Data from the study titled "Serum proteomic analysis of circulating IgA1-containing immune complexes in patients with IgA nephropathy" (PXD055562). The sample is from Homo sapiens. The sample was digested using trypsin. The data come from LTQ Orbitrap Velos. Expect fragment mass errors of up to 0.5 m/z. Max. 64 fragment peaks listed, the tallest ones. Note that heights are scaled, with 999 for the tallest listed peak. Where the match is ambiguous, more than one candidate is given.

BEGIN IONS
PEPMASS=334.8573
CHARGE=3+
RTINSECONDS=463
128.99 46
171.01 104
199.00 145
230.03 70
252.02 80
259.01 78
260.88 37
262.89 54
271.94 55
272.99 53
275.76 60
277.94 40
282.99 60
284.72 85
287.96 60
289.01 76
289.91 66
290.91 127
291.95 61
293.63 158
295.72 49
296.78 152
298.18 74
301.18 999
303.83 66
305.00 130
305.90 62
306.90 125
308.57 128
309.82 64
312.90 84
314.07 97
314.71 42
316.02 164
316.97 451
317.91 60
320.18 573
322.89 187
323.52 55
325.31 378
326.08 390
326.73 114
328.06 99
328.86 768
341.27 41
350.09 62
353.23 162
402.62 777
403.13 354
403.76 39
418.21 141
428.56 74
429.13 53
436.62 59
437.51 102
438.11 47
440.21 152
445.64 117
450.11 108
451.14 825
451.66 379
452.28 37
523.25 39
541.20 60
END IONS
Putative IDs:
#1 KTDNVVQAK: weak, 60%
Labelled peaks: p-H2O³⁺ at 328.86 | b3-NH3 or y3-H2O at 328.06